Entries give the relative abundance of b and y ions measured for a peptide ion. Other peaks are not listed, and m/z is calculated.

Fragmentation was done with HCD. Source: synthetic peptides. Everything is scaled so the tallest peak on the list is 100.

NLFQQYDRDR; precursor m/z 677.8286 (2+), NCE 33
175.119	100	y1
228.134	32	b2
290.146	7	y2
375.203	17	b3
426.702	2	y6++
446.247	10	y3
490.731	4	y7++
503.261	3	b4
561.274	2	y4
564.265	13	y8++
620.807	10	y9++
631.320	2	b5
724.337	3	y5
852.396	2	y6
909.410	1	b7
980.454	2	y7
1065.511	3	b8
1127.523	3	y8
1180.538	33	b9
1240.607	11	y9

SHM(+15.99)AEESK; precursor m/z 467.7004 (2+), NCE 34
147.113	100	y1
225.098	7	b2
234.145	8	y2
355.655	17	y6++
372.134	9	b3
394.648	17	b7++
710.303	42	y6

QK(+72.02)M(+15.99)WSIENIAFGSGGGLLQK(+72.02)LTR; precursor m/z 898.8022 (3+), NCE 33
175.119	46	y1
276.167	33	y2
329.182	18	b2
375.168	9	b5++
389.251	21	y3
476.217	10	b3
496.231	20	b7++
553.253	13	b8++
589.367	33	y4
609.795	33	b9++
662.297	12	b4
703.394	5	y13++
717.425	54	y5
749.329	16	b5
830.509	46	y6
943.594	14	y7
991.455	19	b7
1000.615	29	y8
1057.636	43	y9
1105.498	52	b8
1114.658	63	y10
1201.690	42	y11
1218.582	15	b9
1258.711	100	y12
1289.620	6	b10
1405.780	63	y13
1476.817	35	y14

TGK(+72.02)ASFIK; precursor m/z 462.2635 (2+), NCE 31
147.113	100	y1
159.076	44	b2
260.197	22	y2
359.193	51	b3
383.229	43	y6++
407.265	7	y3
411.740	15	y7++
430.230	5	b4
494.297	63	y4
517.262	2	b5
565.334	92	y5
765.451	41	y6
822.472	52	y7

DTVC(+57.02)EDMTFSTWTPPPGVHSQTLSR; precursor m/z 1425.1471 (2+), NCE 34
175.119	2	y1
262.151	3	y2
476.283	4	y4
605.224	4	b5
638.344	2	y12++
691.373	6	y6
720.250	7	b6
828.432	11	y7
952.339	3	b8
1081.575	12	y10
1178.628	17	y11
1275.680	100	y12
1376.728	20	y13
1562.807	7	y14
1663.855	5	y15
1750.887	5	y16

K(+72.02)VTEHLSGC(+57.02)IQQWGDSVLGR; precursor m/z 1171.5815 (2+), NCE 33
175.119	69	y1
531.325	99	y5
667.341	100	b5
703.373	47	y7
780.425	42	b6
1017.511	49	y9